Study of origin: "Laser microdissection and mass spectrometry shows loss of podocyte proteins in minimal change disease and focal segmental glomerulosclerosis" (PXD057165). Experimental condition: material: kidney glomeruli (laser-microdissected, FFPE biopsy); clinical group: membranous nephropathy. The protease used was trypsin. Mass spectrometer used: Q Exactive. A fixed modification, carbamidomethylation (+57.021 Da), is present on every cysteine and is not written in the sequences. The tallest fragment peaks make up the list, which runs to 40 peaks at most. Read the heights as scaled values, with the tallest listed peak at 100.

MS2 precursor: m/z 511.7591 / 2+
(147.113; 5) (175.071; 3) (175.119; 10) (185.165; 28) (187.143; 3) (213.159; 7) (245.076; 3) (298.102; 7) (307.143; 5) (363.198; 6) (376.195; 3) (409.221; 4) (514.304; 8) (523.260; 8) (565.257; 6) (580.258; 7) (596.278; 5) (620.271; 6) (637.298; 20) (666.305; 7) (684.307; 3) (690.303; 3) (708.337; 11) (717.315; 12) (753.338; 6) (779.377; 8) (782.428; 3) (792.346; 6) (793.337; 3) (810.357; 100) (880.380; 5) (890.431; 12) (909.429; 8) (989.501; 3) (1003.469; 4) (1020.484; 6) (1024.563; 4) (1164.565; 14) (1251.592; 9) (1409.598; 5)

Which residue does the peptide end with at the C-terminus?
Arginine, R.

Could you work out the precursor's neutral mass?
(m/z − 1.00728) × 2 = 1021.504 Da.

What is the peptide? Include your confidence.
1) LVGSTSDTSR 99%

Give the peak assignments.
y1	175.119
y3	363.198
y5	565.257
y6	666.305
y7	753.338
y8	810.357
y9	909.429
b2	213.159
y8-H2O	792.346
y8-NH3	793.337
a2	185.165

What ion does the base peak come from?
The peak at m/z 810.357 belongs to y8, i.e. the last 8 residues (GSTSDTSR), charge 1+.